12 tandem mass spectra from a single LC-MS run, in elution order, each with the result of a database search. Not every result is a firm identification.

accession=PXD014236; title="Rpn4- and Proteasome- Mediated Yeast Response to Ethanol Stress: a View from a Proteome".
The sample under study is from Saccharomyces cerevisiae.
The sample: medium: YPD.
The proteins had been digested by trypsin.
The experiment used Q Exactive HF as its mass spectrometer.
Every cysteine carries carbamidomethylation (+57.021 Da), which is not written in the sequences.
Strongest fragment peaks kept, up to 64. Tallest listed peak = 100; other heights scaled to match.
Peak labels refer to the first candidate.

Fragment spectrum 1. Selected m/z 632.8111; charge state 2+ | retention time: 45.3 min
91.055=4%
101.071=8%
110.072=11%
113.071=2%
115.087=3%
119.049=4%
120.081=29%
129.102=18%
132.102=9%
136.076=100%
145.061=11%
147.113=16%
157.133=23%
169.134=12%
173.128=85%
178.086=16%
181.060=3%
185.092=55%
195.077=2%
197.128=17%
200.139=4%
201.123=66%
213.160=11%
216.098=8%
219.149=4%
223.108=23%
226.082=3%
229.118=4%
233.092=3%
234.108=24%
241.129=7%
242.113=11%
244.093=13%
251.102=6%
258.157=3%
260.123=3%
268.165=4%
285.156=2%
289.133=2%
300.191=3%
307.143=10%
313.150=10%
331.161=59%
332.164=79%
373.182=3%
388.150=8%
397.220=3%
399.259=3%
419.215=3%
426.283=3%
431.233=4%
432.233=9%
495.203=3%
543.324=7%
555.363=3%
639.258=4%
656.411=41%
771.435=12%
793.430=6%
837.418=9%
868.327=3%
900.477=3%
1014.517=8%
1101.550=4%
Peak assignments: 132.102 (y1), 399.259 (y4), 555.363 (y5), 656.411 (y6), 771.435 (y7), 900.477 (y8), 1014.517 (y9), 1101.550 (y10), 251.102 (b2), 233.092 (b2-H2O), 223.108 (a2), 268.165 (internal PVA), 373.182 (internal DTR), 136.076 (Imm-Y)
Best hit: YSNEDTRPVAL 0.95
Precursor mass error: -1.5 ppm
Share of listed intensity explained: 24%
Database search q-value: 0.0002
Taxon: Saccharomyces cerevisiae
Termini: one end was not made by the enzyme
Order not fixed by the main ion series: P8-A10

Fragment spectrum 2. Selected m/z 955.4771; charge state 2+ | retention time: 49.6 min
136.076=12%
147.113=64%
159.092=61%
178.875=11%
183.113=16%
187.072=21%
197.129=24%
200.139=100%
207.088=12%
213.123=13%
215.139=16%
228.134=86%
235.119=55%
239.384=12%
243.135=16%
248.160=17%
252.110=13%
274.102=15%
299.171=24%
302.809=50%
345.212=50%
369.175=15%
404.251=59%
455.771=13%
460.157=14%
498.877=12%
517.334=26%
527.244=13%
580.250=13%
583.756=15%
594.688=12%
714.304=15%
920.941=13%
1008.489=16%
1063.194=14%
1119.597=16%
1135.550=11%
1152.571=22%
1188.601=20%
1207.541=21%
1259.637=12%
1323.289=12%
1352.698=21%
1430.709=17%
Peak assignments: 147.113 (y1), 404.251 (y4), 517.334 (y5), 1188.601 (y11), 1259.637 (y12), 228.134 (b2), 299.171 (b3), 1207.541 (b12), 200.139 (a2), 187.072 (internal EG), 197.129 (internal LT-H2O), 215.139 (internal LT), 252.110 (internal NH), 159.092 (Imm-W)
Best hit: NIATNHAQEGGNWLTGVK 0.90
Precursor mass error: -2.4 ppm
Share of listed intensity explained: 50%
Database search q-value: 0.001
Taxon: Saccharomyces cerevisiae
Termini: one end was not made by the enzyme
Order not fixed by the main ion series: N1-I2, T4-H6, Q8-N12, T15-V17

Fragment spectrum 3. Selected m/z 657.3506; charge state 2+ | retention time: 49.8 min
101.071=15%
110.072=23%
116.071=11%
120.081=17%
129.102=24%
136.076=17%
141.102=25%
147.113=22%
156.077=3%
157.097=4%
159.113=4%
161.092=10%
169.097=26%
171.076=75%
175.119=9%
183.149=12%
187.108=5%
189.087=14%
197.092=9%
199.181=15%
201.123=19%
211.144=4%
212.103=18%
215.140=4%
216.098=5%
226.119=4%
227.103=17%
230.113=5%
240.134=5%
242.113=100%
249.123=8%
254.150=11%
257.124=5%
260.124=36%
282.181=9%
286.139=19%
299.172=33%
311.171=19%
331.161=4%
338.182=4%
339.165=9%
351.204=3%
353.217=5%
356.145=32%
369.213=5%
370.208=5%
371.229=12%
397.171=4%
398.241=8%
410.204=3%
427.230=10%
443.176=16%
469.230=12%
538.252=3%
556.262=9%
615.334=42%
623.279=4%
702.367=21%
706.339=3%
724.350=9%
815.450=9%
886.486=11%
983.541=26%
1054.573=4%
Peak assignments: 147.113 (y1), 615.334 (y5), 702.367 (y6), 815.450 (y7), 886.486 (y8), 983.541 (y9), 1054.573 (y10), 189.087 (b2), 260.124 (b3), 331.161 (b4), 129.102 (y1-H2O), 371.229 (y3-H2O), 171.076 (b2-H2O), 242.113 (b3-H2O), 410.204 (b5-H2O), 161.092 (a2), 141.102 (internal AP-CO), 169.097 (internal AP), 201.123 (internal LS), 227.103 (internal PE), 240.134 (internal AAP), 282.181 (internal PAL), 311.171 (internal AAPA), 353.217 (internal APAL), 356.145 (internal PEE), 369.213 (internal PALS), 443.176 (internal SPEE), 469.230 (internal PEEI)
Best hit: STAAPALSPEEIK 0.99
Precursor mass error: -0.6 ppm
Share of listed intensity explained: 65%
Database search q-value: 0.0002
Taxon: Saccharomyces cerevisiae
Termini: one end was not made by the enzyme
Order not fixed by the main ion series: S1-T2, P9-I12

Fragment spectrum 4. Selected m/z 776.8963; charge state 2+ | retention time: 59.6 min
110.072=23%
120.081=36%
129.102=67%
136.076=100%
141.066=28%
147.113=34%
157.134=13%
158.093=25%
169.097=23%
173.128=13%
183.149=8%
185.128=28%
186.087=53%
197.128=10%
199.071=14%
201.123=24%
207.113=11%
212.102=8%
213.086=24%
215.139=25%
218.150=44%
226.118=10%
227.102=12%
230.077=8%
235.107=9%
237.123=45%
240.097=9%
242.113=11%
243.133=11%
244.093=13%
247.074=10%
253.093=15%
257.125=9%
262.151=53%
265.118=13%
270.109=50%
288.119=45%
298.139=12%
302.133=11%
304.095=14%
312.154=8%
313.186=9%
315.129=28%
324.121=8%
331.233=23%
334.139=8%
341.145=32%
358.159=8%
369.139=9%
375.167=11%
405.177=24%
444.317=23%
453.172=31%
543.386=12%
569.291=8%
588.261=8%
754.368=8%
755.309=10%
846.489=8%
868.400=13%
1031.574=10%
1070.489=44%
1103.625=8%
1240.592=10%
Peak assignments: 147.113 (y1), 218.150 (y2), 331.233 (y3), 444.317 (y4), 543.386 (y5), 846.489 (y8), 1031.574 (y10), 288.119 (b3), 129.102 (y1-H2O), 201.123 (y2-NH3), 270.109 (b3-H2O), 257.125 (internal ANA), 302.133 (internal SDV), 136.076 (Imm-Y)
Best hit: ADTYANATSDVLIAK 0.99
Precursor mass error: -0.0 ppm
Share of listed intensity explained: 35%
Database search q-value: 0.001
Taxon: Saccharomyces cerevisiae
Termini: one end was not made by the enzyme
Order not fixed by the main ion series: A1-T3, Y4-A5, N6-A7, T8-D10

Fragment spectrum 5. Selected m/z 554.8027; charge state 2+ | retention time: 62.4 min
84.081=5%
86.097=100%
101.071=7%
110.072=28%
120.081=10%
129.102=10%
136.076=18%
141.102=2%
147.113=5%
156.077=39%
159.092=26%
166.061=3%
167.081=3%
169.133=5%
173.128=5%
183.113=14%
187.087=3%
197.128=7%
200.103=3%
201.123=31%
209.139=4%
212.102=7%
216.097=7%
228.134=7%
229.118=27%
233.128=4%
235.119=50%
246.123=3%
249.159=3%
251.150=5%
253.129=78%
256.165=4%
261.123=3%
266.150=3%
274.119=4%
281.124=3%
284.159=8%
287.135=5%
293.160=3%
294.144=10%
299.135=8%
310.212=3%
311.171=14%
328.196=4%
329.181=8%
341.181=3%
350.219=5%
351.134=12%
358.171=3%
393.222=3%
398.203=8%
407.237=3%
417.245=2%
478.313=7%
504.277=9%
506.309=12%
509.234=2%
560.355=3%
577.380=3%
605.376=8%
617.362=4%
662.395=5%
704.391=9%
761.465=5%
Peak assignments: none
Best hit: no peptide assigned

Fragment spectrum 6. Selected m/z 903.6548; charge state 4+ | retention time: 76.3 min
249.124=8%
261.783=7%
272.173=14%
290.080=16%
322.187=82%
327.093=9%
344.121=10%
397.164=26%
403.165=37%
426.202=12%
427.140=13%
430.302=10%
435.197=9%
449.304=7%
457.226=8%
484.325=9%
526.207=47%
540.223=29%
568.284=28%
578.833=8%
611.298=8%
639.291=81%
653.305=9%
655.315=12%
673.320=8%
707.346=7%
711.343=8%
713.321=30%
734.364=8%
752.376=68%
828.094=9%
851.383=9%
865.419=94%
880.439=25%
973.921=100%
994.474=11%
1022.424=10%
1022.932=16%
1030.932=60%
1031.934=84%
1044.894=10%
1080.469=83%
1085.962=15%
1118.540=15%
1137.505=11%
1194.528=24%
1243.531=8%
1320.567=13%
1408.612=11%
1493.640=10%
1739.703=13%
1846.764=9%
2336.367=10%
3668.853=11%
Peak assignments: 322.187 (y2), 711.343 (y5), 865.419 (y7), 568.284 (y9 2+), 1030.932 (y16 2+), 1080.469 (y17 2+), 397.164 (b3), 526.207 (b4), 639.291 (b5), 752.376 (b6), 880.439 (b7), 994.474 (b8), 1118.540 (y9-NH3), 1022.424 (y16-NH3 2+), 734.364 (b6-H2O), 1320.567 (b11-NH3), 611.298 (a5), 290.080 (internal CE), 344.121 (internal NND), 403.165 (internal CEL), 427.140 (internal HCE), 540.223 (internal HCEL), 1022.932 (y16-NH3 2+ iso1)
Best hit: VHCELLQNNDNIVDMNFECENRPGPYEFR via the M+2 peak 0.85
Share of listed intensity explained: 61%
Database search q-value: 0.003
Taxon: Saccharomyces cerevisiae
Order not fixed by the main ion series: V1-C3, N9-I12, D14-E20, N21-R22, P23-G24, P25-E27, F28-R29

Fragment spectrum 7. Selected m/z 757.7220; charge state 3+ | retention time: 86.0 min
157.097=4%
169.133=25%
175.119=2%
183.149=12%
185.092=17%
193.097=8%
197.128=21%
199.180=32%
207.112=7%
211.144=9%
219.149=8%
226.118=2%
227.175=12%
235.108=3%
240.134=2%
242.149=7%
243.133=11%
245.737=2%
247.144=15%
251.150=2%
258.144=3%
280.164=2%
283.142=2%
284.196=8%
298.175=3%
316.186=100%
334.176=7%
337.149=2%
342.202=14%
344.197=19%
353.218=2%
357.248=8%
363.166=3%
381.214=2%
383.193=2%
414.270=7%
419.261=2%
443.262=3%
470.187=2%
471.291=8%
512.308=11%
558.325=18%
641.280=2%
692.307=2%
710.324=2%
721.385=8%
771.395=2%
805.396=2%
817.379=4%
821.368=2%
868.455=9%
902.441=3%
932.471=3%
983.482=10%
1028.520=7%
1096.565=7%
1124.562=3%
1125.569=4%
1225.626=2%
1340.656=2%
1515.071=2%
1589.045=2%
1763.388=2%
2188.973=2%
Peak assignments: 357.248 (y3), 414.270 (y4), 471.291 (y5), 558.325 (y6), 721.385 (y7), 868.455 (y8), 983.482 (y9), 1096.565 (y10), 227.175 (b2), 284.196 (b3), 199.180 (a2), 334.176 (internal LGY)
Best hit: LLGYLEDKDQLDFYSGGPLK 0.99
Precursor mass error: -1.3 ppm
Share of listed intensity explained: 26%
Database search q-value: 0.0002
Taxon: Saccharomyces cerevisiae
Termini: one end was not made by the enzyme
Order not fixed by the main ion series: Y4-Q10, P18-K20

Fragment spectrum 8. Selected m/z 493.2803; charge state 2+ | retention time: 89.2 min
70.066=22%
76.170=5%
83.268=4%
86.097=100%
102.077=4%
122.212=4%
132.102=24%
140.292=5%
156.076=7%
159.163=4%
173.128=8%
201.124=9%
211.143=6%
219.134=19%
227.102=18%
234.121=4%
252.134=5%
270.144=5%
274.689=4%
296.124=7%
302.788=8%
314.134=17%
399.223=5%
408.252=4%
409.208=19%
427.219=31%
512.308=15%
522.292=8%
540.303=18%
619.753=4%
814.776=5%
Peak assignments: 132.102 (y1), 219.134 (y2), 211.143 (b2), 427.219 (b4), 540.303 (b5), 201.124 (y2-H2O), 409.208 (b4-H2O), 522.292 (b5-H2O), 399.223 (a4), 512.308 (a5), 227.102 (internal PE), 296.124 (internal PES-H2O), 314.134 (internal PES), 70.066 (Imm-P), 86.097 (Imm-L/I)
Best hit: IPESLINSL 0.99
Precursor mass error: -3.2 ppm
Share of listed intensity explained: 80%
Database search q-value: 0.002
Taxon: Saccharomyces cerevisiae
Termini: one end was not made by the enzyme
Order not fixed by the main ion series: I1-P2, E3-S4, I6-N7

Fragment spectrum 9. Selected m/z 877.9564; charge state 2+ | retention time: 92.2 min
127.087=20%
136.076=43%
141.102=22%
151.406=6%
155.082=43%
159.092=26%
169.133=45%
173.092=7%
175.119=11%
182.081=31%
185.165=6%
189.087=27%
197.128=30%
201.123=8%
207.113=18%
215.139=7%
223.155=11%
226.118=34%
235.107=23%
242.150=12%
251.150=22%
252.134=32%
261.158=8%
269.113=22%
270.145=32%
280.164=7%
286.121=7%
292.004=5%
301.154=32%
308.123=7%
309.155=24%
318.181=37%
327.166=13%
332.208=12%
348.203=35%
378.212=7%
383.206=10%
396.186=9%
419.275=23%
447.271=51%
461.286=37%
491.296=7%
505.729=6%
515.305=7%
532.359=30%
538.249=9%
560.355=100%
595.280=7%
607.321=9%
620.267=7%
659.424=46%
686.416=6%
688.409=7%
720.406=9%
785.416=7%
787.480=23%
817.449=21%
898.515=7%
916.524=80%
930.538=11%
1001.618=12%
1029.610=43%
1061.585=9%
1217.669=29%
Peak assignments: 182.081 (y1), 269.113 (y2), 538.249 (y5), 197.128 (b2), 447.271 (b4), 560.355 (b5), 659.424 (b6), 787.480 (b7), 916.524 (b8), 1029.610 (b9), 515.305 (b9 2+), 1217.669 (b11), 898.515 (b8-H2O), 169.133 (a2), 419.275 (a4), 532.359 (a5), 1001.618 (a9), 127.087 (internal GP-CO), 155.082 (internal GP), 173.092 (internal AT), 189.087 (internal TS), 223.155 (internal IH-CO), 226.118 (internal GPA), 251.150 (internal IH), 252.134 (internal PAT-H2O), 270.145 (internal PAT), 286.121 (internal MGP), 327.166 (internal GPAT), 348.203 (internal PIH), 461.286 (internal PIHI), 688.409 (internal PIHIVQ), 136.076 (Imm-Y)
Best hit: VPIHIVQELMGPATSY 0.99
Precursor mass error: -5.2 ppm
Share of listed intensity explained: 71%
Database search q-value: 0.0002
Taxon: Saccharomyces cerevisiae
Termini: one end was not made by the enzyme
Order not fixed by the main ion series: V1-P2, I3-H4, M10-G11, P12-T14

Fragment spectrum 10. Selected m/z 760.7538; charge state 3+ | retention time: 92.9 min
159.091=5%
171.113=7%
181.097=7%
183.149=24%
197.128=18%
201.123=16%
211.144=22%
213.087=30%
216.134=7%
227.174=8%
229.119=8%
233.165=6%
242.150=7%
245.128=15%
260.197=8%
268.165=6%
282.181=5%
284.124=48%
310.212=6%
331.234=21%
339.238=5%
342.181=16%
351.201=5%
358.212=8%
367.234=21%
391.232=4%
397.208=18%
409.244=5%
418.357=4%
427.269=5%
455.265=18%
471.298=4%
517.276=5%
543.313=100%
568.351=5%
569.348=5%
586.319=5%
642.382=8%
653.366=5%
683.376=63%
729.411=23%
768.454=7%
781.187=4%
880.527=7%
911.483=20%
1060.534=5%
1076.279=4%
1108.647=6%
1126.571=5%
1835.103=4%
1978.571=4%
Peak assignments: 260.197 (y2), 331.234 (y3), 543.313 (y5), 642.382 (y6), 729.411 (y7), 216.134 (b2), 880.527 (b8), 1108.647 (b10), 409.244 (b4-NH3), 284.124 (internal PDA), 339.238 (internal KPI), 342.181 (internal PPF), 358.212 (internal PFL), 397.208 (internal PDAL), 455.265 (internal IPPF), 471.298 (internal PFLL), 568.351 (internal PPFLL), 586.319 (internal PFLLD), 683.376 (internal PPFLLD)
Best hit: SKPIPPFLLDLDSQSVPDALK 0.90
Precursor mass error: -0.8 ppm
Share of listed intensity explained: 56%
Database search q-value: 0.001
Taxon: Saccharomyces cerevisiae
Termini: one end was not made by the enzyme
Order not fixed by the main ion series: S1-K2, P3-L8, L9-D10, L11-Q14, P17-D18, L20-K21

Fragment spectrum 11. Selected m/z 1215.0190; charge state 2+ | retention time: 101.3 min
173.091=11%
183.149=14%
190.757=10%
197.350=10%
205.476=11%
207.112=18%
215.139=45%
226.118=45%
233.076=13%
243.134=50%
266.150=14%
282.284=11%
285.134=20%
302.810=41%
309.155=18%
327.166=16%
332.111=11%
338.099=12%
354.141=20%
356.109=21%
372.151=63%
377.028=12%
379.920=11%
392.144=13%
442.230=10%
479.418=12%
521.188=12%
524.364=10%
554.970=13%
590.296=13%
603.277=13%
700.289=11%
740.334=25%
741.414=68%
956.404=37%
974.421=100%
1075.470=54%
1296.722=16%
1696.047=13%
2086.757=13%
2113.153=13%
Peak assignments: 372.151 (y3), 974.421 (y8), 1075.470 (y9), 243.134 (b2), 354.141 (y3-H2O), 956.404 (y8-H2O), 215.139 (a2), 309.155 (internal TPQ-H2O), 327.166 (internal TPQ), 332.111 (internal DES), 392.144 (internal FED), 603.277 (internal PQTEF), 740.334 (internal PQTEFH)
Best hit: LEEDESFEDFLTPQTEFHTD 0.60

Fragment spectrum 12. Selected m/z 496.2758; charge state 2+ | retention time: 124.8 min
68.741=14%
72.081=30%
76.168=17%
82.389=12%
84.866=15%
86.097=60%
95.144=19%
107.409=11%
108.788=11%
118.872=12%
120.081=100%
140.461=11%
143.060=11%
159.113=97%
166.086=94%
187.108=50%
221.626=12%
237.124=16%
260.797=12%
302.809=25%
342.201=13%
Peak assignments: 166.086 (y1), 237.124 (y2), 187.108 (b2), 159.113 (a2), 342.201 (internal LDL), 72.081 (Imm-V), 86.097 (Imm-L/I), 120.081 (Imm-F)
Best hit: SVLDLLNAF 0.45